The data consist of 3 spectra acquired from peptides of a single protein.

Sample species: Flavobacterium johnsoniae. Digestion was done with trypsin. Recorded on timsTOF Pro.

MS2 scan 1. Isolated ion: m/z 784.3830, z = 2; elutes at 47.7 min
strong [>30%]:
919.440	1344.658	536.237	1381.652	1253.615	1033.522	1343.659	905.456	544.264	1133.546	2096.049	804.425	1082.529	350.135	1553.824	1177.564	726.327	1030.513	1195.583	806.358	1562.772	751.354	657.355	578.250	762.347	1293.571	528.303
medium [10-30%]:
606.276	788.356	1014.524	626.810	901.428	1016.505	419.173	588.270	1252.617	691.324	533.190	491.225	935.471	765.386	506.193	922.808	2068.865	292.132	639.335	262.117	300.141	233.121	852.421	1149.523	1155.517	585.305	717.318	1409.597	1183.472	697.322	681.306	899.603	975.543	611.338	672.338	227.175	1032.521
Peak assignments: 536.24 = y5, 227.18 = b2 +II, 528.30 = b5 +EAT, 657.36 = b6 +E, 804.43 = b7 +F, 919.44 = b8 +D, 1032.52 = b9 +L, 1195.58 = b10 +Y, 1252.62 = b11 +G, 1381.65 = b12 +E, 639.34 = b6-18, 901.43 = b8-18, 1014.52 = b9-18, 1177.56 = b10-18, 350.14 = int YGE
Peptide call: IIEATEFDLYGEPA - 99%

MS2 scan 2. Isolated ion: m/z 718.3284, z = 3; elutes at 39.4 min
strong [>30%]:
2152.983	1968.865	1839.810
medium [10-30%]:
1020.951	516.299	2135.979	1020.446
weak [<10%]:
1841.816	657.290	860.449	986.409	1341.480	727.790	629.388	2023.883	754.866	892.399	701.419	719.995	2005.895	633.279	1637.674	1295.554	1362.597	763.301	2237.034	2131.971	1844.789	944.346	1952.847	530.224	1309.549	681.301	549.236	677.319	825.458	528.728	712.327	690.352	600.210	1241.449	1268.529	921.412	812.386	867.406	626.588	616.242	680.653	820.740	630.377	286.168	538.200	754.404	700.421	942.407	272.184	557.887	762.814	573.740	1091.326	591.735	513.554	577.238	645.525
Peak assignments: 516.30 = y4, 629.39 = y5 +I, 700.42 = y6 +A, 860.45 = y7 +C[Carbamidomethyl], 1839.81 = y15, 1968.87 = y16 +E, 1020.45 = y17^2+ +A, 530.22 = b9^2+, 573.74 = b10^2+ +S, 762.81 = b13^2+ +FC[Carbamidomethyl]A, 1637.67 = b14 +I, 712.33 = precursor-18^3+, 2152.98 = precursor
Peptide call: IAEGC[Carbamidomethyl]DRPC[Carbamidomethyl]SFC[Carbamidomethyl]AIPLMR - 99%

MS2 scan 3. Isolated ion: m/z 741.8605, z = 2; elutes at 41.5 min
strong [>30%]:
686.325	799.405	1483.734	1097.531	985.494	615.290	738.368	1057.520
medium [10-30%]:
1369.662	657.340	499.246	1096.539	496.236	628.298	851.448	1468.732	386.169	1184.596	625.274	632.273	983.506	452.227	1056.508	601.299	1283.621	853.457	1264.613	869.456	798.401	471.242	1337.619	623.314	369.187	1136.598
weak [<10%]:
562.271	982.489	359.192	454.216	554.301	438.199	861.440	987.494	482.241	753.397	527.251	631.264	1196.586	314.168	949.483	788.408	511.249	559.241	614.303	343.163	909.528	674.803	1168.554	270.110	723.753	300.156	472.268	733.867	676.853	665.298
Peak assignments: 496.24 = y4, 625.27 = y5 +E, 738.37 = y6 +L, 851.45 = y7 +I, 982.49 = y8 +M, 1096.54 = y9 +N, 632.27 = b6, 987.49 = b9 +ILE, 1264.61 = y11-18, 270.11 = b3-18
Peptide call: AESVNMILEYADK - 99%
Another precursor seems to contribute: IGEQAWIAYYNR (2+), giving 300.16 = b3, 452.23 = y3, 615.29 = y4, 686.33 = y5, 799.41 = y6, 869.46 = b8, 985.49 = y7

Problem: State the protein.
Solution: Ribosomal protein uS12 methylthiotransferase RimO (rimO, A5FA30).

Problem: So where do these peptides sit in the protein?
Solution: AESVNMILEYADK (65-77), IAEGCDRPCSFCAIPLMR (148-165), IIEATEFDLYGEPA (424-437).

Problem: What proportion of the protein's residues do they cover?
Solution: 10% of the protein: 45 of 437 residues.